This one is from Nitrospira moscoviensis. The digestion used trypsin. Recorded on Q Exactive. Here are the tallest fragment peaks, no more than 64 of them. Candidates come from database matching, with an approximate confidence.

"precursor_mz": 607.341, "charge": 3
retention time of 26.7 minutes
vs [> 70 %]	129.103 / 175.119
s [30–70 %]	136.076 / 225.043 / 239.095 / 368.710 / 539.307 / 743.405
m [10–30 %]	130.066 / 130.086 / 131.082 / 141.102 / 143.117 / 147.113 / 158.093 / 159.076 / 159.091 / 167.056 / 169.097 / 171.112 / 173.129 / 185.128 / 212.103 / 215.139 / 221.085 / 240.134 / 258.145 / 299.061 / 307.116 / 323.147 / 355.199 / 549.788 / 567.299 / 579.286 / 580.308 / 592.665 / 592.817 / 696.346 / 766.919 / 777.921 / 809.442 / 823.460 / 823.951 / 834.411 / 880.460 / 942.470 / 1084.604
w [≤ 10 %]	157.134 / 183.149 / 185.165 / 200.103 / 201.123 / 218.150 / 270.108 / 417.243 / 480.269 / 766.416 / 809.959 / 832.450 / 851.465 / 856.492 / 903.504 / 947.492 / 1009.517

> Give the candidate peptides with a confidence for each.
#1 TGLTRVDILDRYIER 99%

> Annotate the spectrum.
| m/z | ion |
|---|---|
| 131.082 | a_2 |
| 136.076 | immonium Y |
| 158.093 | y_1-NH3 |
| 159.076 | b_2 |
| 175.119 | y_1 |
| 355.199 | b_4-H2O |
| 368.710 | y_5(2+) |
| 417.243 | y_3 |
| 539.307 | y_8(2+) |
| 580.308 | y_4 |
| 743.405 | b_7 |
| 766.416 | y_12-NH3(2+) |
| 823.460 | b_14(2+) |
| 834.411 | y_6-NH3 |
| 851.465 | y_14-NH3(2+) |
| 856.492 | b_8 |
| 947.492 | y_7-NH3 |
| 1084.604 | b_10 |

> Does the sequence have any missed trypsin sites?
2 skipped, after R5 and R11.

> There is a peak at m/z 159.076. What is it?
For m/z 159.076, the assignment is b_2: the first 2 residues (TG), charge 1+.

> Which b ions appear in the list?
b2, b7, b8, b10 and b14.